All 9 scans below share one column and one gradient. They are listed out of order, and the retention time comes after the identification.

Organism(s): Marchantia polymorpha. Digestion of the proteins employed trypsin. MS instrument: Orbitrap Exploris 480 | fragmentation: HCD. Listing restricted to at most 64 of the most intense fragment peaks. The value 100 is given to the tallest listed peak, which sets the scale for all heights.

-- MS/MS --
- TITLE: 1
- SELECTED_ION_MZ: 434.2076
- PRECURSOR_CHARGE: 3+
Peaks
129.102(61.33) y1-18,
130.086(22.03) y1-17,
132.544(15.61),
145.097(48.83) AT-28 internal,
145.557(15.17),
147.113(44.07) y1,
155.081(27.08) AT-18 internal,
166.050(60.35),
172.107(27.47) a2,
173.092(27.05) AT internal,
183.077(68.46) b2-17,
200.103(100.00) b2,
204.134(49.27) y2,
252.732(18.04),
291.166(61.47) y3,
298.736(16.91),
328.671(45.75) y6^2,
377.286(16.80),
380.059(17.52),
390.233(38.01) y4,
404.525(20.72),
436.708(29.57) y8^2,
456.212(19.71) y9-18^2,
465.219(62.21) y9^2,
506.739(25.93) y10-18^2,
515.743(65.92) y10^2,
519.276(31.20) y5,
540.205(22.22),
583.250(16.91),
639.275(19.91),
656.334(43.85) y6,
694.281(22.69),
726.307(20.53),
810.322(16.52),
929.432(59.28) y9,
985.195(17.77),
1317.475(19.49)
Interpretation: AQATGSEHEVSGK [secure, 99%]
Elution time: 11.9 minutes

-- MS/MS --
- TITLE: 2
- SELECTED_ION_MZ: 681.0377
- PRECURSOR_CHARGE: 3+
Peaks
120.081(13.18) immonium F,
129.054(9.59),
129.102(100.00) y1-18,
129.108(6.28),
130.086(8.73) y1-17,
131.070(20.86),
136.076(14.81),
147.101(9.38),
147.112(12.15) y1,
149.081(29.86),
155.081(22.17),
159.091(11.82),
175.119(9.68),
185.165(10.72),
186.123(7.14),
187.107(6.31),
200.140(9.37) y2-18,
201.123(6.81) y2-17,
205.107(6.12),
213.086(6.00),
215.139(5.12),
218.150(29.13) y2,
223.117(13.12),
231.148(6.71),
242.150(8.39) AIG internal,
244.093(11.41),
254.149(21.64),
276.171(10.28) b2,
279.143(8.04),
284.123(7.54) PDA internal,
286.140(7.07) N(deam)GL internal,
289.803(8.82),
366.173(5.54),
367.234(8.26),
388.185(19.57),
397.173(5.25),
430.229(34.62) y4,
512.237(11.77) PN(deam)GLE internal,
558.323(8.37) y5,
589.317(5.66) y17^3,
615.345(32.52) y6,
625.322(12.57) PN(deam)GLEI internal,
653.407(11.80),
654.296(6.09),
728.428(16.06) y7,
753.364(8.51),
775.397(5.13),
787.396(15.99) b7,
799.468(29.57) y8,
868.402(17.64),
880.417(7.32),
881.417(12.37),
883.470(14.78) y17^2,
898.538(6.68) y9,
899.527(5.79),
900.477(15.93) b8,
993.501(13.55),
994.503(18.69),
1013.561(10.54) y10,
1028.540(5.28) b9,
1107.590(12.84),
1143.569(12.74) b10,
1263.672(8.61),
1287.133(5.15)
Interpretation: KFPN(deam)GLEIQDVAIGKPDAK [probable, 90%]
Elution time: 87.6 minutes

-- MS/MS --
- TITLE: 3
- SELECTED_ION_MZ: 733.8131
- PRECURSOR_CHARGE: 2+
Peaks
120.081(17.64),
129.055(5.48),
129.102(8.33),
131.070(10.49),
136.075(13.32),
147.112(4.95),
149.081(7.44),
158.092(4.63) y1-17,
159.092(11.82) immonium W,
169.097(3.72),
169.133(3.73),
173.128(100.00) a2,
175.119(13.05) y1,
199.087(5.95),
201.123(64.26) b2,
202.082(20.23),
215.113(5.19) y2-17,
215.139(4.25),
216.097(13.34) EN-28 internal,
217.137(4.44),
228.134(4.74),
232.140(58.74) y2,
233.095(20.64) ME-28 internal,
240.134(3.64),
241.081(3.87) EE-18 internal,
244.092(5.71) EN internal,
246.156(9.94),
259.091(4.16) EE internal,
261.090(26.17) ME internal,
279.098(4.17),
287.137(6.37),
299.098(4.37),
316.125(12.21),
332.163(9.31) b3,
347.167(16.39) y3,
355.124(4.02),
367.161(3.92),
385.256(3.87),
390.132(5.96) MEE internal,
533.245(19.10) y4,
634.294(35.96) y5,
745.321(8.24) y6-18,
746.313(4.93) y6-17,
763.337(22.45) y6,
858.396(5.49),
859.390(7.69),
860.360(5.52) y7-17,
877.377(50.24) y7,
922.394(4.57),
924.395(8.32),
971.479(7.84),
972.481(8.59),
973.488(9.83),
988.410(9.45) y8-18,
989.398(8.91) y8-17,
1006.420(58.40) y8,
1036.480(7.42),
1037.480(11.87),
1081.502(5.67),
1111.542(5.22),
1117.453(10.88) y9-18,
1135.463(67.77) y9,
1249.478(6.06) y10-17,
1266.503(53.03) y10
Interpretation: SLMEENETWN(deam)GR [secure, 99%]
Elution time: 69.8 minutes

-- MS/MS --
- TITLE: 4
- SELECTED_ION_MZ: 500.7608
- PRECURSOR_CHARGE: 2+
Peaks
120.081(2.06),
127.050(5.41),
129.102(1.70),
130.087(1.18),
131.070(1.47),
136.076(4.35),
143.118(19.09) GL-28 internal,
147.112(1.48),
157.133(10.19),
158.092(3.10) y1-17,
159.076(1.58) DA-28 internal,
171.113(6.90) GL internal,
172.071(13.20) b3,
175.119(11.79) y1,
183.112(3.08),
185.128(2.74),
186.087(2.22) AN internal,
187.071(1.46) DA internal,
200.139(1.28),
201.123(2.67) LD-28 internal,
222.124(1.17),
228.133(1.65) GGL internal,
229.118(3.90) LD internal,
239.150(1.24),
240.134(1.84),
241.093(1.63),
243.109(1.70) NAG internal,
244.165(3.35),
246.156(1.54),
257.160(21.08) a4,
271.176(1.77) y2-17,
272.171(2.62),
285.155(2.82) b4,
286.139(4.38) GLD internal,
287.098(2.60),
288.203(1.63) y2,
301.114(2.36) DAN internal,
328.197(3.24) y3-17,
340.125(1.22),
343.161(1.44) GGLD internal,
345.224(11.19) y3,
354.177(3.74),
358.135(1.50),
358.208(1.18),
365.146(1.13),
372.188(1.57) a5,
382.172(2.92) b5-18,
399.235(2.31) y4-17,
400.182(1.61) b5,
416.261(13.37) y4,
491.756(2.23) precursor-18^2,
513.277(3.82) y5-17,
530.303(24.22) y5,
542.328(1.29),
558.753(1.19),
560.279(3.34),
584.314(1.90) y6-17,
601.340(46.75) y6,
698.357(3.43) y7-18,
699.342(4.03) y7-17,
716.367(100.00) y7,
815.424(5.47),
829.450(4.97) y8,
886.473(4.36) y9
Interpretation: GGGLDANAGLR [secure, 99%]
Elution time: 42.5 minutes

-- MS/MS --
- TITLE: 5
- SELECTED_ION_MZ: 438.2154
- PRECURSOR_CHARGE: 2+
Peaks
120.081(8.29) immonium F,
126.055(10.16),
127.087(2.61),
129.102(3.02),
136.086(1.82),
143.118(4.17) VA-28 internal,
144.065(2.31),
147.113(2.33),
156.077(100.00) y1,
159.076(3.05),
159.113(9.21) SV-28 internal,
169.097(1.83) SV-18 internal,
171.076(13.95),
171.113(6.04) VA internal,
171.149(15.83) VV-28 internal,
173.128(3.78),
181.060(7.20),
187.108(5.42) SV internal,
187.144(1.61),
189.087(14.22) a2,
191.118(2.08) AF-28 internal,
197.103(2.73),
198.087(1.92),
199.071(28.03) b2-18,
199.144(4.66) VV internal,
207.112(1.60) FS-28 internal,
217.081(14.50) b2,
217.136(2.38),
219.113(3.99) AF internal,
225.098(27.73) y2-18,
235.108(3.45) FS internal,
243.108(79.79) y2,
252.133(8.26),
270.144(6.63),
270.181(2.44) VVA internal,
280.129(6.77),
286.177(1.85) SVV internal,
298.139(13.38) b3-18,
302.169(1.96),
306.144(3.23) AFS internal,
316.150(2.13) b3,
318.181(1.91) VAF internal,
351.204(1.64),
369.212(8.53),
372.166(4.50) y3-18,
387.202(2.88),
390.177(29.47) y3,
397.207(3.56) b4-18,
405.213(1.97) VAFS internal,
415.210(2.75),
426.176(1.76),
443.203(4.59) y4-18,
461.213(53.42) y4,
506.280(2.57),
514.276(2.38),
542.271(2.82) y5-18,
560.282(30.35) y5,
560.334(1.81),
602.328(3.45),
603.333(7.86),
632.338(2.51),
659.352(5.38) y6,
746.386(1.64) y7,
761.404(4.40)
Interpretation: ESVVAFSH [secure, 99%]
Elution time: 51.8 minutes

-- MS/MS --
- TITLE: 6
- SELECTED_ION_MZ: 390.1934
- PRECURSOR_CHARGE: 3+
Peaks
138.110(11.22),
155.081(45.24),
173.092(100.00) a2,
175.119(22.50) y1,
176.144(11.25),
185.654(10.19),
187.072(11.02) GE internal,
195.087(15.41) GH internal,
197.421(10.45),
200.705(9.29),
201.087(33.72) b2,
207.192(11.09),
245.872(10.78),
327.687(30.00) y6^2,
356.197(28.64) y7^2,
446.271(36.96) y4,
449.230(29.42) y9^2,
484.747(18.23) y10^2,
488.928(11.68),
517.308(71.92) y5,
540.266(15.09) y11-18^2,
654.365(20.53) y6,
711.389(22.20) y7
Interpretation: AEAGEGHATVAR [secure, 99%]
Elution time: 14.5 minutes

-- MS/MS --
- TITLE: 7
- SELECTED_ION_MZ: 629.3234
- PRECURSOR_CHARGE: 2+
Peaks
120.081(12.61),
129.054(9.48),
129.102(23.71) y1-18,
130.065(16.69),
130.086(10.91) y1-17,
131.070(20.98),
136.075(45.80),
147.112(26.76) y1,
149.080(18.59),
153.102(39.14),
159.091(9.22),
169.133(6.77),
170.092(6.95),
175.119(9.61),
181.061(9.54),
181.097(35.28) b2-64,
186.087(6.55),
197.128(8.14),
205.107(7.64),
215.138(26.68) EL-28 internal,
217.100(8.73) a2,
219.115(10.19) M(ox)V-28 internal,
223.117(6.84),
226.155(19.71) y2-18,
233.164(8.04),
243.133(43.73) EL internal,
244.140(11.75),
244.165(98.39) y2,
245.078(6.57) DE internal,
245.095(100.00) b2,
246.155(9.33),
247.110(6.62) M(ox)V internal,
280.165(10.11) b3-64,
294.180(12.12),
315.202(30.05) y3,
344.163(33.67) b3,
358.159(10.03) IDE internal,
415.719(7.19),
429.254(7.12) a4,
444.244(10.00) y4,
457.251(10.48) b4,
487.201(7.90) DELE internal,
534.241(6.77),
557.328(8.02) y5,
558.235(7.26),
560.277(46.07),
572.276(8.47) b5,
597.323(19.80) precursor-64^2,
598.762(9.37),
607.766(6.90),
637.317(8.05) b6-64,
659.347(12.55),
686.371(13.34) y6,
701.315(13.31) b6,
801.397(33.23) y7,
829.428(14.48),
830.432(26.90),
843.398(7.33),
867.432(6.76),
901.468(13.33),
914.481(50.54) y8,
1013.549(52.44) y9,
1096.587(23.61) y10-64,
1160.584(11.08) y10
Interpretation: PM(ox)VIDELEAPK [secure, 98%]
Elution time: 68.7 minutes

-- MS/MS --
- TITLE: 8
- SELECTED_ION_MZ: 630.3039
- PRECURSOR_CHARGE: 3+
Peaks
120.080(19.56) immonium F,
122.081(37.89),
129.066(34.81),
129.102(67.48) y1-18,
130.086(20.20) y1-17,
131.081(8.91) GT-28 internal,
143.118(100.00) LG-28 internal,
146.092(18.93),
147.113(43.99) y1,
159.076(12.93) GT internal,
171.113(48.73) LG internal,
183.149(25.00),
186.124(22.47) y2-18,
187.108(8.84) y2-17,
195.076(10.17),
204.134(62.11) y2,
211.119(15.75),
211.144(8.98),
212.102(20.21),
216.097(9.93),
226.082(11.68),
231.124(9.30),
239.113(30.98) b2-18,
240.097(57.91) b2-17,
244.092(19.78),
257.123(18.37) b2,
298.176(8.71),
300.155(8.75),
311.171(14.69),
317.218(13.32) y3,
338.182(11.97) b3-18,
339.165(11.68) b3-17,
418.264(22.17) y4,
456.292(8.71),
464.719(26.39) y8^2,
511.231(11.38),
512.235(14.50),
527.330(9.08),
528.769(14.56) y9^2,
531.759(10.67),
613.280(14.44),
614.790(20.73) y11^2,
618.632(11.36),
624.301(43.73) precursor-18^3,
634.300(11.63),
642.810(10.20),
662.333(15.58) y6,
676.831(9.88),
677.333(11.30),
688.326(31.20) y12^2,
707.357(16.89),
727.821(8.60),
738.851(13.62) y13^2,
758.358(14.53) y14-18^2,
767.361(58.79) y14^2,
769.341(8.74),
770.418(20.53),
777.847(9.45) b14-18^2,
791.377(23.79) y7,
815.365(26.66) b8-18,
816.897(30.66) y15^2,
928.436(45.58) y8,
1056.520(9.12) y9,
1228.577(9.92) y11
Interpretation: QQVGTFGDKHEEDTLGK [secure, 99%]
Elution time: 39.5 minutes

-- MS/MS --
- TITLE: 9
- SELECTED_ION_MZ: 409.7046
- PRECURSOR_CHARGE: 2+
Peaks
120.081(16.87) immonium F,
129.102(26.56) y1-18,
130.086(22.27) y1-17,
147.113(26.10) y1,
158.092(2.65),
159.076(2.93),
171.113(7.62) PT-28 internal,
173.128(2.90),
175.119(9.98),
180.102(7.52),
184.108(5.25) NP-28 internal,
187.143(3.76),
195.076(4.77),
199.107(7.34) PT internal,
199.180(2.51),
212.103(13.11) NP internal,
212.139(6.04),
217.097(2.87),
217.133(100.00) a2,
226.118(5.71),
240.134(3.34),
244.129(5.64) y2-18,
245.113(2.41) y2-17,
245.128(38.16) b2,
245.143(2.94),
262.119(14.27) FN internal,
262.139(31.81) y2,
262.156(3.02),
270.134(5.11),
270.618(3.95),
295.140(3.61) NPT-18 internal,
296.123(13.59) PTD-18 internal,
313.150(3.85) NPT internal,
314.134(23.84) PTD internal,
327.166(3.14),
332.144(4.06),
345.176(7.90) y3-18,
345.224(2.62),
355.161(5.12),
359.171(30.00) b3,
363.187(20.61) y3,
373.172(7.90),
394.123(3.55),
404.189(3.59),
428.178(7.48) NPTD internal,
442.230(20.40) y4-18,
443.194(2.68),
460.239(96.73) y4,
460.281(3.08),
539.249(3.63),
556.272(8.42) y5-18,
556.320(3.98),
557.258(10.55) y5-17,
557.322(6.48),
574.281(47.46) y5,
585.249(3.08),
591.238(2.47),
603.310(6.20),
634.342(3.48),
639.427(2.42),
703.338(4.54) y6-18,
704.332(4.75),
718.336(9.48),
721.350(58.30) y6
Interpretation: PFNPTDK [secure, 99%]
Elution time: 30.3 minutes